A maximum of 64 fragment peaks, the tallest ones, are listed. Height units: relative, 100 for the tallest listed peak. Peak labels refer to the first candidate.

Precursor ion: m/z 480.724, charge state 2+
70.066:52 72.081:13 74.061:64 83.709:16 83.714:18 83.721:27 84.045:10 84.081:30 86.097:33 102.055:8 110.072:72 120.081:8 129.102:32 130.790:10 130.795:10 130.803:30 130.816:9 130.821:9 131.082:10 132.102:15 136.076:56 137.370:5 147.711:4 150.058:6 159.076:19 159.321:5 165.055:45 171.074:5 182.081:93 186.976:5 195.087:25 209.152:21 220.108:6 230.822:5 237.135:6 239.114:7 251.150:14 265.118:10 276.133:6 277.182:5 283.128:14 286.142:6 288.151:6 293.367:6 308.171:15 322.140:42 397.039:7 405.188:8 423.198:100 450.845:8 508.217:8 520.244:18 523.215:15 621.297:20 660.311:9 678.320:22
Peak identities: 182.08 y1 +Y | 283.13 y2 +T | 195.09 b2 +HG | 308.17 b3 +I | 423.20 b4 +D | 621.30 b6 +PT | 678.32 b7 +G | 265.12 y2-H2O | 322.14 y3-H2O | 405.19 b4-H2O | 660.31 b7-H2O | 131.08 TG-CO internal | 159.08 TG internal | 70.07 imm. P | 74.06 imm. T | 86.10 imm. L/I | 110.07 imm. H | 136.08 imm. Y
Proposed sequence: HGIDPTGTY 99%
Theoretical neutral mass: 959.4349 Da
Matched intensity: 59%
Bonds covered: 6 of 8
Neutral mass: 959.433 Da
Stretches of unproven order: H1-G2, P5-T6

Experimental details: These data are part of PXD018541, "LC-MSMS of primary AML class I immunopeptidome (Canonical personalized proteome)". Sample from Homo sapiens. Conditions of this sample: material: leukemic blasts; clinical group: acute myeloid leukemia; extract: MHC class I peptides. Protease treatment was omitted before the peptides were measured. Measurements were performed with Q Exactive HF as the instrument.